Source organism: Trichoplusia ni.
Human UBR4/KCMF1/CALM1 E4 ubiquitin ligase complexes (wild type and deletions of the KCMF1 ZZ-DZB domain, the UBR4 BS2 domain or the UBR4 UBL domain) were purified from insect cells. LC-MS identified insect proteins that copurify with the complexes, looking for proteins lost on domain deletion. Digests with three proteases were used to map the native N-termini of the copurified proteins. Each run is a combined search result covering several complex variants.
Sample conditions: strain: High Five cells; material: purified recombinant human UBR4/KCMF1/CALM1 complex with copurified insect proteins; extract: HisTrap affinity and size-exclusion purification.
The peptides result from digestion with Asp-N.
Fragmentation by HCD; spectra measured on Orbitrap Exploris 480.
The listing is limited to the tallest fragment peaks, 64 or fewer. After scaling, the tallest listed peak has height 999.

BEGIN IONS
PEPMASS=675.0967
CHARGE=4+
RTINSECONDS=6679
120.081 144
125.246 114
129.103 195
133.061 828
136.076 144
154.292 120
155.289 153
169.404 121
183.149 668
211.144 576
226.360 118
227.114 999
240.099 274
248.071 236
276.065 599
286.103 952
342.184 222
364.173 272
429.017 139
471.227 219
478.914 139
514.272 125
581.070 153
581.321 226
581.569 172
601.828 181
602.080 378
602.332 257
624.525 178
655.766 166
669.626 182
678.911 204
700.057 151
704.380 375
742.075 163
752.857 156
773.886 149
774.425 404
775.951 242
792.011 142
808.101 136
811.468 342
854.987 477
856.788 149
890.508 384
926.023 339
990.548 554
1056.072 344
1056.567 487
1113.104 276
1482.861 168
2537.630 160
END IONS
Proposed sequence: DC(+57.02)TPLMEAASAGHVDIVRLLIAHHA
Probability correct: 0.99
Also possible: none found
Modified residues: carbamidomethylation on C2 | Precursor error: +1.9 ppm | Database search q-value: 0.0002 | Source protein: Ankyrin repeat domain-containing protein 17 isoform X1 (LOC113496677, A0A7E5VUF2)
Ions assigned: 227.114 -> y2, 364.173 -> y3, 678.911 -> y12++, 775.951 -> y14++, 811.468 -> y15++, 854.987 -> y16++, 890.508 -> y17++, 926.023 -> y18++, 990.548 -> y19++, 1056.072 -> y20++, 704.380 -> y20+++, 742.075 -> y21+++, 774.425 -> y22+++, 581.070 -> y22++++, 808.101 -> y23+++, 276.065 -> b2, 248.071 -> a2, 183.149 -> PL-CO internal, 211.144 -> PL internal, 342.184 -> PLM internal, 471.227 -> PLME internal, 581.321 -> y22++++ 13C, 581.569 -> y22++++ 13C2, 1056.567 -> y20++ 13C